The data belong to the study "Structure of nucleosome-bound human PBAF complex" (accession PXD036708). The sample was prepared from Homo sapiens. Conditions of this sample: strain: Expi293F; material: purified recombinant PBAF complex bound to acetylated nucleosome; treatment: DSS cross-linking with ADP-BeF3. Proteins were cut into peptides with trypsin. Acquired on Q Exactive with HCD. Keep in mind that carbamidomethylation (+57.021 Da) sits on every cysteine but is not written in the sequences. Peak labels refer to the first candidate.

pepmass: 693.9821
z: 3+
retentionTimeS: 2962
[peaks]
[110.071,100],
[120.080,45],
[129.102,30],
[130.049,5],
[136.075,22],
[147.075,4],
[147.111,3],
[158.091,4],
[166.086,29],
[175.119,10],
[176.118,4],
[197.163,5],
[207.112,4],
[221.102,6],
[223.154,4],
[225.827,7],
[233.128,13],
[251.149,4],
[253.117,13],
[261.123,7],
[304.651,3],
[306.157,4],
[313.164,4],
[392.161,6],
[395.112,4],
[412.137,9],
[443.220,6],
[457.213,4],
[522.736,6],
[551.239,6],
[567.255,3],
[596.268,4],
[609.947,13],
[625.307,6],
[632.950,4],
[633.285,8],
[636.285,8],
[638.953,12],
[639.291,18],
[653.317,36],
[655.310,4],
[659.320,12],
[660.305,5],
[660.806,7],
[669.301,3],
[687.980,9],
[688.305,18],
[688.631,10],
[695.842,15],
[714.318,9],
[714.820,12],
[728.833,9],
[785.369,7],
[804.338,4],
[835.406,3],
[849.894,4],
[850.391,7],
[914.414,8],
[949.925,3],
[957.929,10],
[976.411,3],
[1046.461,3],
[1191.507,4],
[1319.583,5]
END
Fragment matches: 166.086 y1 +F, 253.117 y2 +S, 714.318 y11^2, 976.411 y15^2, 653.317 b5, 457.213 b7^2 +PY, 522.736 b8^2 +M, 596.268 b9^2 +F, 1319.583 b10 +Q, 660.305 b10^2, 728.833 b11^2 +H, 785.369 b12^2 +I, 849.894 b13^2 +E, 914.414 b14^2 +E, 957.929 b15^2 +S, 636.285 b5-NH3, 687.980 parent-H2O^3, 688.305 parent-NH3^3, 223.154 int HI-CO, 233.128 int PY-CO, 251.149 int HI, 261.123 int PY, 392.161 int PYM, 412.137 int CNH, 110.071 imm. H, 120.080 imm. F, 136.075 imm. Y, 660.806 b10^2+i, 714.820 y11^2+i, 850.391 b13^2+i
First choice: KICNHPYMFQHIEESF
ID confidence: 99%
Mods: only the fixed ones; Elemental formula: C94H134N24O26S2; Monoisotopic mass: 2078.9343 Da; Error: -4.7 ppm; Matched intensity: 64%; Cleavages seen: 11 of 15; Specificity: one end was not made by the enzyme; Order not fixed by the main ion series: I2-H5, P6-Y7